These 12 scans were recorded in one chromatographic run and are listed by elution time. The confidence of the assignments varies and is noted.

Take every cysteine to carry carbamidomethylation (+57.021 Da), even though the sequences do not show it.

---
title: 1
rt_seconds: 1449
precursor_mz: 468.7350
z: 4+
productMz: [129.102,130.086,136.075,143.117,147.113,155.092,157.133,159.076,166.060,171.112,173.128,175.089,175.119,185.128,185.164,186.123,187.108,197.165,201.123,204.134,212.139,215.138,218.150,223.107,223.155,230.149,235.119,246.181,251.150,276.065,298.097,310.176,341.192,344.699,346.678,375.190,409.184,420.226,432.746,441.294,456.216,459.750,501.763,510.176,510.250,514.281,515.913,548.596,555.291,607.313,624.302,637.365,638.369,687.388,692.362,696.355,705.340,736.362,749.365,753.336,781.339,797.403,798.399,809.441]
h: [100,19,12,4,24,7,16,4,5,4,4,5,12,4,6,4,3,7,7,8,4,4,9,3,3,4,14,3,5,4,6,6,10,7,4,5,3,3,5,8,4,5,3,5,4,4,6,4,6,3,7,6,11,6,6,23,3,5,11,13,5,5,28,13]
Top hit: TKPHCN[Deamidated]IGTIGHVDHGK (0.80); else another sequence or form (0.20)
Explained peaks:
| m/z | ion |
|---|---|
| 129.102 | y1-H2O |
| 130.086 | y1-NH3 |
| 147.113 | y1 |
| 186.123 | y2-H2O |
| 187.108 | y2-NH3 |
| 204.134 | y2 |
| 212.139 | b2-H2O |
| 230.149 | b2 |
| 310.176 | b3-NH3 |
| 341.192 | y3 |
| 346.678 | y6(2+) |
| 375.190 | y7(2+) |
| 409.184 | GHVD internal |
| 456.216 | y4 |
| 501.763 | y10-H2O(2+) |
| 510.176 | PHCN[Deamidated] internal |
| 515.913 | y14(3+) |
| 555.291 | y5 |
| 624.302 | b5 |
| 749.365 | y7 |

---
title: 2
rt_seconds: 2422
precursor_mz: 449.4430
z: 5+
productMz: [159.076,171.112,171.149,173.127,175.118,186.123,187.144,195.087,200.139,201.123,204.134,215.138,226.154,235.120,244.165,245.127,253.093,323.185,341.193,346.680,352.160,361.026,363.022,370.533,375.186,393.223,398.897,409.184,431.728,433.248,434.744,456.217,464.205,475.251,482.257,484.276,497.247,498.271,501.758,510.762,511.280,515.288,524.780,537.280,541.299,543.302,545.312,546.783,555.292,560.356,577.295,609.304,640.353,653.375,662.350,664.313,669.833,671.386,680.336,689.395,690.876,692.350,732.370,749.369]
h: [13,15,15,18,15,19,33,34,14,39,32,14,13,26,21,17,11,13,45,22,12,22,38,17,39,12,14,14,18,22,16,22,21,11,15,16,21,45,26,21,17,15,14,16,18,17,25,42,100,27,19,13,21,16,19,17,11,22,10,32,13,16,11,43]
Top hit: FERTKPHVNIGTIGHVDHGK as its M+1 isotope (0.99)
Explained peaks:
| m/z | ion |
|---|---|
| 159.076 | GT internal |
| 171.112 | IG internal |
| 186.123 | y2-H2O |
| 187.144 | TI-CO internal |
| 195.087 | GH internal |
| 204.134 | y2 |
| 215.138 | TI internal |
| 226.154 | KP internal |
| 235.120 | PH internal |
| 253.093 | DH internal |
| 323.185 | y3-H2O |
| 341.193 | y3 |
| 346.680 | y6(2+) |
| 352.160 | HVD internal |
| 370.533 | b9(3+) |
| 375.186 | y7(2+) |
| 409.184 | GHVD internal |
| 431.728 | y8(2+) |
| 456.217 | y4 |
| 482.257 | y9(2+) |
| 498.271 | b8(2+) |
| 501.758 | y10-H2O(2+) |
| 510.762 | y10(2+) |
| 537.280 | y5-H2O |
| 546.783 | b9-NH3(2+) |
| 555.292 | y5 |
| 640.353 | b11(2+) |
| 662.350 | b5 |
| 690.876 | b12(2+) |
| 692.350 | y6 |
| 749.369 | y7 |

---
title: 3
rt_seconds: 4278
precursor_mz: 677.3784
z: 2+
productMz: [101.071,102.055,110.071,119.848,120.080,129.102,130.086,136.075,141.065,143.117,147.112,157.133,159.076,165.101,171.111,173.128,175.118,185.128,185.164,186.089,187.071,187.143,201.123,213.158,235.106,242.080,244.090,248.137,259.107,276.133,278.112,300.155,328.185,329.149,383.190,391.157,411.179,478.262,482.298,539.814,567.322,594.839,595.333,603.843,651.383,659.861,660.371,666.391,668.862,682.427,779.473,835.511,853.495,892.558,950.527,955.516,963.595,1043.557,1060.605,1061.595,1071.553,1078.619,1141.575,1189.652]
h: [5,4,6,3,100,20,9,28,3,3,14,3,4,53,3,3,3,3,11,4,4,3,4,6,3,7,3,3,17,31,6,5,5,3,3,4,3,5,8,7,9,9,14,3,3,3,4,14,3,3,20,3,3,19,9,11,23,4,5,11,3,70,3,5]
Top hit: FQN[Deamidated]ALLVRYTK (0.99)
Explained peaks:
| m/z | ion |
|---|---|
| 101.071 | Imm-Q |
| 120.080 | Imm-F |
| 129.102 | y1-H2O |
| 130.086 | y1-NH3 |
| 136.075 | Imm-Y |
| 147.112 | y1 |
| 157.133 | AL-CO internal |
| 159.076 | N[Deamidated]A-CO internal |
| 185.128 | AL internal |
| 185.164 | LV-CO internal |
| 187.071 | N[Deamidated]A internal |
| 213.158 | LV internal |
| 244.090 | QN[Deamidated] internal |
| 248.137 | a2 |
| 259.107 | b2-NH3 |
| 276.133 | b2 |
| 300.155 | N[Deamidated]AL internal |
| 391.157 | b3 |
| 482.298 | y8(2+) |
| 539.814 | y9(2+) |
| 567.322 | y4 |
| 594.839 | y10-H2O(2+) |
| 603.843 | y10(2+) |
| 666.391 | y5 |
| 668.862 | parent-NH3(2+) |
| 779.473 | y6 |
| 892.558 | y7 |
| 963.595 | y8 |
| 1060.605 | y9-H2O |
| 1061.595 | y9-NH3 |
| 1078.619 | y9 |

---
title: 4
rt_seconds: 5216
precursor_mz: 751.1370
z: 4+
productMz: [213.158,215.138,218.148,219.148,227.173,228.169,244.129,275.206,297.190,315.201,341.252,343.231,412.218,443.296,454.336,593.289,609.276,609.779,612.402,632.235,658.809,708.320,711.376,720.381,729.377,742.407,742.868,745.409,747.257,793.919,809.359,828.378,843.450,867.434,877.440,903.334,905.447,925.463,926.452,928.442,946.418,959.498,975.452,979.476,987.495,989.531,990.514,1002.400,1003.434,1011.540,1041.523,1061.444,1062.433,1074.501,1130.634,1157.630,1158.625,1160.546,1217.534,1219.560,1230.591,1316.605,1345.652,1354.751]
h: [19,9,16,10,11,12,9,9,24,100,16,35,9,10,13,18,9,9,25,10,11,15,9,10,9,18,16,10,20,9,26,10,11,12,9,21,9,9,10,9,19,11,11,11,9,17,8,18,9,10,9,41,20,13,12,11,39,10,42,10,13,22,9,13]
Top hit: KVIISAPAKN[Deamidated]EDATFVVGVN[Deamidated]HTDYDPAK (0.85); else another sequence or form (0.15)
Explained peaks:
| m/z | ion |
|---|---|
| 213.158 | VI internal |
| 218.148 | y2 |
| 227.173 | II internal |
| 228.169 | b2 |
| 244.129 | KN[Deamidated] internal |
| 297.190 | y3-H2O |
| 315.201 | y3 |
| 341.252 | b3 |
| 412.218 | y4-H2O |
| 454.336 | b4 |
| 593.289 | y5 |
| 609.276 | y11(2+) |
| 609.779 | y11(2+) iso1 |
| 612.402 | b6 |
| 658.809 | y12(2+) |
| 708.320 | y6 |
| 711.376 | b14-H2O(2+) |
| 720.381 | b14(2+) |
| 793.919 | b15(2+) |
| 809.359 | y7 |
| 843.450 | b16(2+) |
| 946.418 | y8 |
| 1061.444 | y9 |
| 1217.534 | y11 |
| 1316.605 | y12 |

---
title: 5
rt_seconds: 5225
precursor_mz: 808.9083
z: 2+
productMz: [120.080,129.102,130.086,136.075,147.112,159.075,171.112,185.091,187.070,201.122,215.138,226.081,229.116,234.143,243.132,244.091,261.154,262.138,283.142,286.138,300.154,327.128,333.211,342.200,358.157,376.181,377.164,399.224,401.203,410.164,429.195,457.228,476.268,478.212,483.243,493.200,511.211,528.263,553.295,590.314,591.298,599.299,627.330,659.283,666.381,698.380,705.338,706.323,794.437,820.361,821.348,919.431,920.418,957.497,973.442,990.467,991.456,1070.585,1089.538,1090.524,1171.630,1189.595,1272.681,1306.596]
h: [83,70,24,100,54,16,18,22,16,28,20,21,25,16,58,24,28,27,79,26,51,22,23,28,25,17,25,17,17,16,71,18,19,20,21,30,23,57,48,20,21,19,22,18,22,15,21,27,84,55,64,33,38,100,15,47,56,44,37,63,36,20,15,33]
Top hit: ADLEVVAVNDLTDN[Deamidated]K (0.50); else ADIEVVAVNDLTDN[Deamidated]K (0.50)
Mass alone cannot separate the I and L versions.
Explained peaks (best match):
| m/z | ion |
|---|---|
| 129.102 | y1-H2O |
| 130.086 | y1-NH3 |
| 147.112 | y1 |
| 159.075 | a2 |
| 187.070 | b2 |
| 262.138 | y2 |
| 300.154 | b3 |
| 342.200 | LEV internal |
| 358.157 | DLE internal |
| 377.164 | y3 |
| 399.224 | EVVA internal |
| 401.203 | a4 |
| 429.195 | b4 |
| 457.228 | DLEV internal |
| 478.212 | y4 |
| 528.263 | b5 |
| 591.298 | y5 |
| 627.330 | b6 |
| 706.323 | y6 |
| 820.361 | y7 |
| 919.431 | y8 |
| 973.442 | y9-NH3 |
| 990.467 | y9 |
| 1089.538 | y10 |

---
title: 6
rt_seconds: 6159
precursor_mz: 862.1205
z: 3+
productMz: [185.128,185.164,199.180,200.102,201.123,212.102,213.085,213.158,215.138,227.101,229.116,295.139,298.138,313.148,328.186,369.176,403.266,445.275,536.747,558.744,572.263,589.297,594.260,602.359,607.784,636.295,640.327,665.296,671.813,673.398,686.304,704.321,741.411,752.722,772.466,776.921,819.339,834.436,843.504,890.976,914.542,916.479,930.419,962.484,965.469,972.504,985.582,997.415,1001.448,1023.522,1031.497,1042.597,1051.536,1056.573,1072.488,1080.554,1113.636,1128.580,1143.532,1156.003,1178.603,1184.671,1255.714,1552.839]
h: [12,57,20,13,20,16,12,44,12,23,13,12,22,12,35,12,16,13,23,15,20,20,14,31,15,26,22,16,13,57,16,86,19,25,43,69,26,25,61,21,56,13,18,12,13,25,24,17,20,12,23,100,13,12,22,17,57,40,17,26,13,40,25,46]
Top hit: VLN[Deamidated]PGGTYLDPEAAAAGAAAVAAQGAKK as its M+1 isotope (0.90)
Explained peaks:
| m/z | ion |
|---|---|
| 185.164 | a2 |
| 200.102 | AQ internal |
| 201.123 | LN[Deamidated]-CO internal |
| 212.102 | PGG internal |
| 213.085 | N[Deamidated]P internal |
| 213.158 | b2 |
| 227.101 | PE internal |
| 229.116 | LN[Deamidated] internal |
| 298.138 | PEA internal |
| 313.148 | PGGT internal |
| 328.186 | b3 |
| 369.176 | PEAA internal |
| 403.266 | y4 |
| 589.297 | PGGTYL internal |
| 602.359 | y6 |
| 640.327 | b7 |
| 673.398 | y7 |
| 752.722 | y25(3+) |
| 772.466 | y8 |
| 776.921 | y18(2+) |
| 834.436 | y19(2+) |
| 843.504 | y9 |
| 890.976 | y20(2+) |
| 914.542 | y10 |
| 916.479 | b9 |
| 972.504 | y21(2+) |
| 985.582 | y11 |
| 1031.497 | b10 |
| 1042.597 | y12 |
| 1051.536 | y23(2+) |
| 1113.636 | y13 |
| 1184.671 | y14 |
| 1255.714 | y15 |
| 1552.839 | y18 |

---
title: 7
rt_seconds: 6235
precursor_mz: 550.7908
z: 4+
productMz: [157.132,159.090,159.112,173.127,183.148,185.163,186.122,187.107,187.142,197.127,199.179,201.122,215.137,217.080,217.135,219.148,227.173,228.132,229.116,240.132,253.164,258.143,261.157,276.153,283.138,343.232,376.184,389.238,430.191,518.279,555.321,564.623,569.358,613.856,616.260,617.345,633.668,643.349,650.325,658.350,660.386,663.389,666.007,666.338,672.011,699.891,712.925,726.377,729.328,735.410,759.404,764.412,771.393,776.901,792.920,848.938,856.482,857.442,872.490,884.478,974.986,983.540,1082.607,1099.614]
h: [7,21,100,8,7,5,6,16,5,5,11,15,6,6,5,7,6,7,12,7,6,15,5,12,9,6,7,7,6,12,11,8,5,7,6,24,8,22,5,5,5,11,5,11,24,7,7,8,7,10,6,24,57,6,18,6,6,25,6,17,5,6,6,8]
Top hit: SVN[Deamidated]GKEDAIWNLLRQAQEK (0.75); else SVNGKEDAIWNLLRQAQEK as its M+1 isotope (0.10); else another sequence or form (0.15)
Deamidation and a 13C precursor both add about 1 Da.
Explained peaks (best match):
| m/z | ion |
|---|---|
| 159.090 | Imm-W |
| 159.112 | a2 |
| 186.122 | GK internal |
| 187.107 | b2 |
| 199.179 | LL-CO internal |
| 227.173 | LL internal |
| 228.132 | NL internal |
| 258.143 | y2-H2O |
| 276.153 | y2 |
| 430.191 | N[Deamidated]GKE internal |
| 633.668 | y16(3+) |
| 643.349 | y10(2+) |
| 672.011 | y17(3+) |
| 699.891 | y11(2+) |
| 735.410 | y12(2+) |
| 759.404 | y6 |
| 792.920 | y13(2+) |
| 848.938 | y14-NH3(2+) |
| 857.442 | y14(2+) |
| 872.490 | y7 |
| 1099.614 | y9 |

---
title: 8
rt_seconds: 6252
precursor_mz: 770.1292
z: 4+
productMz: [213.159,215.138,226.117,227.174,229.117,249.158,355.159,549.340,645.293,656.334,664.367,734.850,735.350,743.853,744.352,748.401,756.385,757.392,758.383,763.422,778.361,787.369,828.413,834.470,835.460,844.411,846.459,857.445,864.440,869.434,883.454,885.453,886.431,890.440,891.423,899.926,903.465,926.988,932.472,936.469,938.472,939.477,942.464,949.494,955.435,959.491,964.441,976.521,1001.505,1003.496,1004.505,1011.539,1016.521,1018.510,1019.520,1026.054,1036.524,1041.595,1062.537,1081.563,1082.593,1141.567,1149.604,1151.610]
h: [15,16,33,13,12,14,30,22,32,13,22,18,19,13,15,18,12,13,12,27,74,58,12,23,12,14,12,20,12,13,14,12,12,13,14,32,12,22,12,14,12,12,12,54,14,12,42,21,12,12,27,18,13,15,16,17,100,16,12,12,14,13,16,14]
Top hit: ERPFDLVFHGGSGSSPQEISDAVDFGVVK as its M+1 isotope (0.99)
Explained peaks:
| m/z | ion |
|---|---|
| 213.159 | LV internal |
| 226.117 | PQ internal |
| 229.117 | DL internal |
| 355.159 | PQE internal |
| 549.340 | y5 |
| 645.293 | b5 |
| 664.367 | y6 |
| 734.850 | b14-H2O(2+) |
| 735.350 | b14-NH3(2+) |
| 743.853 | b14(2+) |
| 744.352 | b14(2+) iso1 |
| 758.383 | b6 |
| 763.422 | y7 |
| 778.361 | b15-H2O(2+) |
| 787.369 | b15(2+) |
| 834.470 | y8 |
| 857.445 | b7 |
| 891.423 | b17-NH3(2+) |
| 899.926 | b17(2+) |
| 932.472 | y9-NH3 |
| 949.494 | y9 |
| 955.435 | b18-H2O(2+) |
| 964.441 | b18(2+) |
| 976.521 | a8 |
| 1004.505 | b8 |
| 1018.510 | y10-H2O |
| 1019.520 | y10-NH3 |
| 1036.524 | y10 |
| 1141.567 | b9 |
| 1149.604 | y11 |

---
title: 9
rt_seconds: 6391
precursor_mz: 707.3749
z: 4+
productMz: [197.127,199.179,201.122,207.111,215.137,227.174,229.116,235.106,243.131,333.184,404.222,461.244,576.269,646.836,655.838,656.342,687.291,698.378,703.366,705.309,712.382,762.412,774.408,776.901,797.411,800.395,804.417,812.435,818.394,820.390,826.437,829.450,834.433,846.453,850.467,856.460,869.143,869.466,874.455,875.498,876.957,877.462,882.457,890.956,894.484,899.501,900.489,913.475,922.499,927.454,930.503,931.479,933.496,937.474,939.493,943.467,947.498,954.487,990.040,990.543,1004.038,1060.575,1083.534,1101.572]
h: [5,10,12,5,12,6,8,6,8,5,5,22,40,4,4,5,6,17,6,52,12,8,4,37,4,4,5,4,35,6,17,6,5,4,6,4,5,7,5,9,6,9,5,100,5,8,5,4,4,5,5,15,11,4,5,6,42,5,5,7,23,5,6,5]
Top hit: AREILDSRGNPTLEVEILLEDGASAR as its M+2 isotope (0.99)
Explained peaks:
| m/z | ion |
|---|---|
| 197.127 | TL-H2O internal |
| 199.179 | IL-CO internal |
| 201.122 | LD-CO internal |
| 215.137 | TL internal |
| 227.174 | IL internal |
| 229.116 | LD internal |
| 243.131 | EI internal |
| 333.184 | y3 |
| 404.222 | y4 |
| 461.244 | y5 |
| 576.269 | y6 |
| 646.836 | b12-H2O(2+) |
| 655.838 | b12(2+) |
| 656.342 | b12(2+) iso1 |
| 698.378 | b6 |
| 705.309 | y7 |
| 712.382 | b13(2+) |
| 776.901 | b14(2+) |
| 818.394 | y8 |
| 826.437 | b15(2+) |
| 890.956 | b16(2+) |
| 913.475 | y9-H2O |
| 931.479 | y9 |
| 947.498 | b17(2+) |
| 1004.038 | b18(2+) |
| 1060.575 | b19(2+) |

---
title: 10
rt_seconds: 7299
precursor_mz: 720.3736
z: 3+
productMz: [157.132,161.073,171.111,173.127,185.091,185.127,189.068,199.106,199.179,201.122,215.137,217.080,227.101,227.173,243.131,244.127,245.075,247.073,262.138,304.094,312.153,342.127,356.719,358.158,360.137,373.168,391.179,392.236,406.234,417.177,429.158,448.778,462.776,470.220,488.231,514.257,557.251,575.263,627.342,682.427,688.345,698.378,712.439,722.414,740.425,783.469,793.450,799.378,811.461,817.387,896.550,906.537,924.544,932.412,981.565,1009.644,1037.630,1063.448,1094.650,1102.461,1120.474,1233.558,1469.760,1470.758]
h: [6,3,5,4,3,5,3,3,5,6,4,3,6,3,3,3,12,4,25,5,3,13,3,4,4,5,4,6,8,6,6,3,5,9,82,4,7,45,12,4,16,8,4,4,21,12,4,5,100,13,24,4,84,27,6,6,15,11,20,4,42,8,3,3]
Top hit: ELRDIIAILGMDELSPEDK as its M+2 isotope (0.65); else ELRDIIALLGMDELSPEDK as its M+2 isotope (0.30)
Mass alone cannot separate the I and L versions.
Explained peaks (best match):
| m/z | ion |
|---|---|
| 157.132 | IA-CO internal |
| 161.073 | GM-CO internal |
| 171.111 | LG internal |
| 173.127 | LS-CO internal |
| 185.091 | SP internal |
| 185.127 | IA internal |
| 189.068 | GM internal |
| 199.106 | PE-CO internal |
| 199.179 | II-CO internal |
| 201.122 | LS internal |
| 215.137 | a2 |
| 217.080 | DE-CO internal |
| 227.101 | PE internal |
| 227.173 | II internal |
| 243.131 | b2 |
| 244.127 | y2-H2O |
| 245.075 | DE internal |
| 247.073 | MD internal |
| 262.138 | y2 |
| 304.094 | GMD internal |
| 342.127 | PED internal |
| 358.158 | DEL internal |
| 373.168 | y3-H2O |
| 391.179 | y3 |
| 406.234 | b7(2+) |
| 417.177 | LGMD internal |
| 429.158 | SPED internal |
| 462.776 | b8(2+) |
| 470.220 | y4-H2O |
| 488.231 | y4 |
| 514.257 | b4 |
| 557.251 | y5-H2O |
| 575.263 | y5 |
| 627.342 | b5 |
| 688.345 | y6 |
| 722.414 | b6-H2O |
| 740.425 | b6 |
| 783.469 | a7 |
| 793.450 | b7-H2O |
| 799.378 | y7-H2O |
| 811.461 | b7 |
| 817.387 | y7 |
| 896.550 | a8 |
| 906.537 | b8-H2O |
| 924.544 | b8 |
| 932.412 | y8 |
| 1037.630 | b9 |
| 1063.448 | y9 |
| 1094.650 | b10 |
| 1102.461 | y10-H2O |
| 1120.474 | y10 |
| 1233.558 | y11 |
| 1469.760 | b13 |
| 1470.758 | b13 iso1 |

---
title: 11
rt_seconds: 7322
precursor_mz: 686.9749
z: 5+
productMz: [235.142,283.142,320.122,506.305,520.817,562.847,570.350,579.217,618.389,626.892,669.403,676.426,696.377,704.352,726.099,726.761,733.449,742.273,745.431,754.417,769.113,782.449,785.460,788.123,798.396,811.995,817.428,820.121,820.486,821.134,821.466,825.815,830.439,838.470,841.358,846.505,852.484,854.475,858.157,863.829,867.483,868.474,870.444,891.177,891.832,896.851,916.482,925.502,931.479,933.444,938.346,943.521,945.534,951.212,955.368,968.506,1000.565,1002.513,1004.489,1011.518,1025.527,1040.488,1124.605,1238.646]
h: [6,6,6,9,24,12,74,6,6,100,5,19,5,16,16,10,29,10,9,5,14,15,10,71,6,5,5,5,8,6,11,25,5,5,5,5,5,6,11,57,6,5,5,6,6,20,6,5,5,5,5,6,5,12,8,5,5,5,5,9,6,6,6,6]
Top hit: AGMDGFYVNLGEALRDVGVNVLVVRPGQVRTK as its M+1 isotope (0.85); else another sequence or form (0.15)
Explained peaks:
| m/z | ion |
|---|---|
| 320.122 | DGF internal |
| 520.817 | y9(2+) |
| 570.350 | y10(2+) |
| 579.217 | b6 |
| 618.389 | y11-NH3(2+) |
| 626.892 | y11(2+) |
| 676.426 | y12(2+) |
| 726.099 | y20(3+) |
| 733.449 | y13(2+) |
| 742.273 | b7 |
| 769.113 | y21(3+) |
| 785.460 | y7 |
| 788.123 | y22(3+) |
| 825.815 | y23(3+) |
| 841.358 | b8 |
| 863.829 | y24(3+) |
| 896.851 | y25(3+) |
| 933.444 | b18(2+) |
| 951.212 | y26(3+) |

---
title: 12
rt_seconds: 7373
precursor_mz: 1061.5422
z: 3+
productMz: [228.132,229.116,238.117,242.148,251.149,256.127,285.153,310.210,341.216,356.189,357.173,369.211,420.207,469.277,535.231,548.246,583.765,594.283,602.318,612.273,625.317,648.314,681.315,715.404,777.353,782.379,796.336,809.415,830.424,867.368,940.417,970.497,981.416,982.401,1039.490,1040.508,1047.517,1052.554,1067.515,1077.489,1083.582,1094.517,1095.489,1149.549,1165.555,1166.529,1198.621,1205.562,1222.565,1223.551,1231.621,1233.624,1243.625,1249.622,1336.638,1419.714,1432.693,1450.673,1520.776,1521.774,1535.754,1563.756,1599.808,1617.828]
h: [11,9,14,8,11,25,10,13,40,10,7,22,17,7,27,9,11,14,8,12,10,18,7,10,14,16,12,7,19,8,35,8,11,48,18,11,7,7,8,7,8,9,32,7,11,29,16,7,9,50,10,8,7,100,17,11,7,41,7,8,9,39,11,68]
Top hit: HLDN[Deamidated]ISDADIAGLNIPTGIPLVYELDSEGK as its M+2 isotope (0.90)
Explained peaks:
| m/z | ion |
|---|---|
| 228.132 | LN internal |
| 229.116 | LD internal |
| 238.117 | PTG-H2O internal |
| 242.148 | IAG internal |
| 251.149 | b2 |
| 256.127 | PTG internal |
| 285.153 | GLN internal |
| 310.210 | PLV internal |
| 341.216 | LNI internal |
| 356.189 | AGLN internal |
| 357.173 | DIAG internal |
| 369.211 | IPTG internal |
| 420.207 | y4 |
| 535.231 | y5 |
| 548.246 | b10(2+) |
| 583.765 | b11(2+) |
| 594.283 | b5 |
| 602.318 | PLVYE internal |
| 612.273 | b12(2+) |
| 625.317 | y11(2+) |
| 648.314 | y6 |
| 681.315 | b6 |
| 777.353 | y7 |
| 782.379 | b15(2+) |
| 796.336 | b7 |
| 809.415 | y15(2+) |
| 867.368 | b8 |
| 940.417 | y8 |
| 982.401 | b9 |
| 1039.490 | y9 |
| 1077.489 | b10-H2O |
| 1095.489 | b10 |
| 1166.529 | b11 |
| 1223.551 | b12 |
| 1231.621 | y11-H2O |
| 1249.622 | y11 |
| 1336.638 | b13 |
| 1419.714 | y13 |
| 1450.673 | b14 |
| 1520.776 | y14 |
| 1521.774 | y14 iso1 |
| 1535.754 | a15 |
| 1563.756 | b15 |
| 1599.808 | y15-H2O |
| 1617.828 | y15 |

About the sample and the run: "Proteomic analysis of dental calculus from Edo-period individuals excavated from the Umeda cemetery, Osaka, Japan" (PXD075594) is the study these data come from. Recorded for this sample: organism: Homo sapiens; material: dental calculus (archaeological). Digestion enzyme: trypsin. Precursors were fragmented using HCD; instrument: Q Exactive Plus.